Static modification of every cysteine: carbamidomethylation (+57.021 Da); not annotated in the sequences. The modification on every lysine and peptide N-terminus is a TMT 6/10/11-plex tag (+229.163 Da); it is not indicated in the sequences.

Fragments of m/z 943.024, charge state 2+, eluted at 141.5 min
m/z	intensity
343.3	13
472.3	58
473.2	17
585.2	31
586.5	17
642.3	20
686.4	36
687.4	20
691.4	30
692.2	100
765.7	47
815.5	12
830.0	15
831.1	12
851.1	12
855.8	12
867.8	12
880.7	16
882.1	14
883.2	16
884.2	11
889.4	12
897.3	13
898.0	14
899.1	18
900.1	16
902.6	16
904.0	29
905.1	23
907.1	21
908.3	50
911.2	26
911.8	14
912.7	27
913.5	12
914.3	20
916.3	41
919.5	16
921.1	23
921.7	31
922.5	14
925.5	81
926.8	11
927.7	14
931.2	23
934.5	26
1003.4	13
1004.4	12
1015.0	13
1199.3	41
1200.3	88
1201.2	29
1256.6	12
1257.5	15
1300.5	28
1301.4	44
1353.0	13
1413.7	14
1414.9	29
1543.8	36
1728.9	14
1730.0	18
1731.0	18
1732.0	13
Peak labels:
b_1: 343.3
b_2: 472.3
b_2 M+1: 473.2
b_3: 585.2
b_4: 686.4
b_4 M+1: 687.4
y_8: 1003.4
y_10: 1199.3
y_11: 1300.5
y_12: 1413.7
Peptide: LEITPVVCNVEQVR (good, 90%)
Formula: C79[13C]4H142N21[15N]O25S
Share of listed intensity explained: 17%
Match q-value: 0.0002
From protein: Dachshund homolog 1 (DACH1, Q9UI36)
Residues: 236-249
Organism: Homo sapiens
Observed mass: 1884.033 Da
Residues the ladder does not order: P5-V6, V7-R14

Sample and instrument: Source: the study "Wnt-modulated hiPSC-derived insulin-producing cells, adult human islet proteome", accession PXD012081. The sample originates from Homo sapiens. Sample conditions: run type: fraction series; material: hiPSC-derived pancreatic endocrine cells and adult pancreatic islets (mixed in TMT pool); extract: basic pH reversed-phase peptide fraction. The protease here was trypsin. Instrument: Orbitrap Fusion (fragmentation by CID). MS2 resolution: low (0.5 m/z tolerance).